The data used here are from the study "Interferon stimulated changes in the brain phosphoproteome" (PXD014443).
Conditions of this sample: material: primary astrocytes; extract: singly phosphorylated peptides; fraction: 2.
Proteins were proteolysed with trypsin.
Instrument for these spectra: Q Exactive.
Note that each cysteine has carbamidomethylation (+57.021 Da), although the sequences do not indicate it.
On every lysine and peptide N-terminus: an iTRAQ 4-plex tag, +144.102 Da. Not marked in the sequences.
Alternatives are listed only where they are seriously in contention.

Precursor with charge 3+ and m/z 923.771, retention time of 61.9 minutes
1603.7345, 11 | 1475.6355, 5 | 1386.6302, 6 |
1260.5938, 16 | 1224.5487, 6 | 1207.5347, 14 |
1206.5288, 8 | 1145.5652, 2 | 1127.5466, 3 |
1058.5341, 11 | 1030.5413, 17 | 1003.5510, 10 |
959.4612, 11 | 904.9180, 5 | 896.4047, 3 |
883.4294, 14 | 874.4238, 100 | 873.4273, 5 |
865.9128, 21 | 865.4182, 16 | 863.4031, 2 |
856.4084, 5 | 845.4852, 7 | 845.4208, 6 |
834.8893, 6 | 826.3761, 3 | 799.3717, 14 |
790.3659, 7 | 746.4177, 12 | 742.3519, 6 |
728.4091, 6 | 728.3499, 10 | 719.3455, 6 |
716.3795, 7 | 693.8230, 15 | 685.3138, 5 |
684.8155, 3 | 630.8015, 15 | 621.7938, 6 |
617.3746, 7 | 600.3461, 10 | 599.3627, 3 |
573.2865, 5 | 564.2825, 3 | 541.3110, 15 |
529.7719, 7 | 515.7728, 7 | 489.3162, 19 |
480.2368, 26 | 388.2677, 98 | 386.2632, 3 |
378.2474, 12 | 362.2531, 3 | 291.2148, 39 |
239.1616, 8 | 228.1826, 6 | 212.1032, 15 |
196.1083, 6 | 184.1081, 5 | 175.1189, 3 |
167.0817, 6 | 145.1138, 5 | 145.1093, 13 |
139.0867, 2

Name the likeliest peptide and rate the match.
* ANRTEENVSDGS[+79.9663]PNAGTVEQTPK | 99%

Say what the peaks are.
145.1093: tag ion, 184.1081: int(PN-CO), 212.1032: int(PN), 291.2148: y1, 388.2677: y2, 480.2368: b7(2+), 489.3162: y3, 529.7719: b8(2+), 564.2825: b9-H2O(2+), 573.2865: b9(2+), 599.3627: y4-H2O, 600.3461: y4-NH3, 617.3746: y4, 621.7938: b10-H2O(2+), 630.8015: b10(2+), 693.8230: b12-H3PO4(2+), 716.3795: b5, 728.4091: y5-H2O, 742.3519: b13-H3PO4(2+), 746.4177: y5, 799.3717: b14-H3PO4(2+), 834.8893: b15-H3PO4(2+), 845.4208: b6, 845.4852: y6, 863.4031: b16-H3PO4(2+), 959.4612: b7, 1003.5510: y8, 1030.5413: a8, 1058.5341: b8, 1127.5466: b9-H2O, 1145.5652: b9, 1260.5938: b10, 1386.6302: b12-H3PO4